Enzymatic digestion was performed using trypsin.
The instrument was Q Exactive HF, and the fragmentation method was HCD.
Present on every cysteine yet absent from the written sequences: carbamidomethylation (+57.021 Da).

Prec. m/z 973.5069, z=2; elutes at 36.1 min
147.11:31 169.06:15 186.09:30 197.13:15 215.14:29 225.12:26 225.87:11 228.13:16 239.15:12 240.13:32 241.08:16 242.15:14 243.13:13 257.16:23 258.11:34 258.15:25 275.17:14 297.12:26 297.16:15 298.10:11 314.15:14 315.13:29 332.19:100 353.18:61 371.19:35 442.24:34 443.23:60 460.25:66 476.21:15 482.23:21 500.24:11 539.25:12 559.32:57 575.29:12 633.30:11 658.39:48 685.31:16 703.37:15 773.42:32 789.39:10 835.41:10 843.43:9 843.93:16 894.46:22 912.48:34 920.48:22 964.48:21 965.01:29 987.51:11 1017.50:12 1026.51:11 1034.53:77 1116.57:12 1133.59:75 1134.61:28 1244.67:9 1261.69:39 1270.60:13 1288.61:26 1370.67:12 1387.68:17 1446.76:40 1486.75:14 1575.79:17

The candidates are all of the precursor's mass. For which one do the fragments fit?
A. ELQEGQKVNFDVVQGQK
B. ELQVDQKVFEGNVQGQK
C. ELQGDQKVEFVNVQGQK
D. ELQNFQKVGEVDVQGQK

Answer: A
Tally of matched b and y ions: 21 for A, 10 for B, 10 for C and 12 for D.

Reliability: secure, 99%
Matched peaks: y1 at 147.11; int. GQ at 186.09; a2 at 215.14; b2-H2O at 225.12; int. VQ at 228.13; int. LQ at 242.15; b2 at 243.13; y2-H2O at 257.16; int. QE at 258.11; y2-NH3 at 258.15; y2 at 275.17; int. QEG-H2O at 297.12; int. QGQ at 314.15; int. QEG at 315.13; y3 at 332.19; b3-H2O at 353.18; b3 at 371.19; y4-H2O at 442.24; y4-NH3 at 443.23; y4 at 460.25; int. VNFD at 476.21; b4-H2O at 482.23; b4 at 500.24; b5-H2O at 539.25; y5 at 559.32; y6 at 658.39; b6 at 685.31; y7 at 773.42; y15-H2O++ at 843.43; y15-NH3++ at 843.93; b8-H2O at 894.46; b8 at 912.48; y8 at 920.48; y9-NH3 at 1017.50; b9 at 1026.51; y9 at 1034.53; y10-NH3 at 1116.57; y10 at 1133.59; y11-NH3 at 1244.67; y11 at 1261.69; b11-H2O at 1270.60; b11 at 1288.61; b12-NH3 at 1370.67; b12 at 1387.68; y13 at 1446.76; b13 at 1486.75